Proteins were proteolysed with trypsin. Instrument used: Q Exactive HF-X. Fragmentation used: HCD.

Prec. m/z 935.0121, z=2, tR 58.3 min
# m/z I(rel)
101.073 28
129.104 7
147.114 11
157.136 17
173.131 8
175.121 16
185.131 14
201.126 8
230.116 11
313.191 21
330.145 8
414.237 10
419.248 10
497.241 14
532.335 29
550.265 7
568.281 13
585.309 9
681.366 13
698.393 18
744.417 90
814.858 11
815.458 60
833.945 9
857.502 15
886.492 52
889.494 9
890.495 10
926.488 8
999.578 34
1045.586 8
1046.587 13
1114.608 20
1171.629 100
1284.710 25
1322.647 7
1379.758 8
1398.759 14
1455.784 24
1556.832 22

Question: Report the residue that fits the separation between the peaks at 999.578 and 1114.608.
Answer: A residue mass of 115.027, that of aspartate (D), matches the observed gap of 115.030.

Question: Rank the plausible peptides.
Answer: ALQTGNLGDLAAPDLMIR
Confidence: firm, 99%
Also possible: none in contention

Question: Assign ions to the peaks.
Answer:
| m/z | ion |
|---|---|
| 101.073 | imm Q |
| 157.136 | a2 |
| 175.121 | y1 |
| 185.131 | b2 |
| 230.116 | internal QT |
| 313.191 | b3 |
| 414.237 | b4 |
| 419.248 | y3 |
| 532.335 | y4 |
| 568.281 | b6-NH3 |
| 585.309 | b6 |
| 681.366 | b7-NH3 |
| 698.393 | b7 |
| 744.417 | y6 |
| 815.458 | y7 |
| 833.945 | y16-H2O(2+) |
| 886.492 | y8 |
| 890.495 | y17-H2O(2+) |
| 999.578 | y9 |
| 1114.608 | y10 |
| 1171.629 | y11 |
| 1284.710 | y12 |
| 1398.759 | y13 |
| 1455.784 | y14 |
| 1556.832 | y15 |

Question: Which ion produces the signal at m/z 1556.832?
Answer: The identity of the m/z 1556.832 peak is y15: the last 15 residues (TGNLGDLAAPDLMIR), charge 1+.

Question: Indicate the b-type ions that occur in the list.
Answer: b2, b3, b4, b6 and b7.

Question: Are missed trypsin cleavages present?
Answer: Missed cleavages: none.

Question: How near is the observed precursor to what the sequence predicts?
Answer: The m/z should be 934.9986 in theory, so the error is +14.5 ppm.